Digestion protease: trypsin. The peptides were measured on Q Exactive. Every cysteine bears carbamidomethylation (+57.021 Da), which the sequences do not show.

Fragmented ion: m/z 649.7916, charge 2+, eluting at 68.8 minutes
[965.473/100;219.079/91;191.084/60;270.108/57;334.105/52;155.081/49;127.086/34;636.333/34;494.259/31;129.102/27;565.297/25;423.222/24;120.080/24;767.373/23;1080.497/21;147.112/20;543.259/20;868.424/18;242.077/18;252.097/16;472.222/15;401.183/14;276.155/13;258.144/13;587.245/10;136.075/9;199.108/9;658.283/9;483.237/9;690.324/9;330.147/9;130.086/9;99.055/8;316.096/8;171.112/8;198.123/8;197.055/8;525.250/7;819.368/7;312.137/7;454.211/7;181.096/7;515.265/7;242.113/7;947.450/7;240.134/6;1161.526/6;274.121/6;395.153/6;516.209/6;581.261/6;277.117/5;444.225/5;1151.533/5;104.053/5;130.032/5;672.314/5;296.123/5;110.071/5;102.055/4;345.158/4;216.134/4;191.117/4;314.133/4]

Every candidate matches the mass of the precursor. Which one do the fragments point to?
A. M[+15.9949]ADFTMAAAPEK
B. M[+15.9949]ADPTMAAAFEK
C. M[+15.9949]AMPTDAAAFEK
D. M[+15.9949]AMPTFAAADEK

B, namely M[+15.9949]ADPTMAAAFEK. Ion matches (b and y): 8 for A, 14 for B, 9 for C and 5 for D.

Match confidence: 99%
Explained peaks: y1 147.11, y2 276.16, y3 423.22, y4 494.26, y5 565.30, y6 636.33, y7 767.37, y8 868.42, y9 965.47, y9++ 483.24, y10 1080.50, y11 1151.53, b2 219.08, b3 334.11, y1-H2O 129.10, y1-NH3 130.09, y2-H2O 258.14, b2-CH4SO 155.08, b3-CH4SO 270.11, b3-H2O 316.10, a2 191.08, int PT-CO 171.11, int PT-H2O 181.10, int PT 199.11, int MAA 274.12, int FE 277.12, int DPT-H2O 296.12, int PTM-H2O 312.14, int DPT 314.13, int PTM 330.15, int MAAA 345.16, int PTMA 401.18, int PTMAA 472.22, int PTMAAA 543.26, immonium E 102.06, immonium M 104.05, immonium F 120.08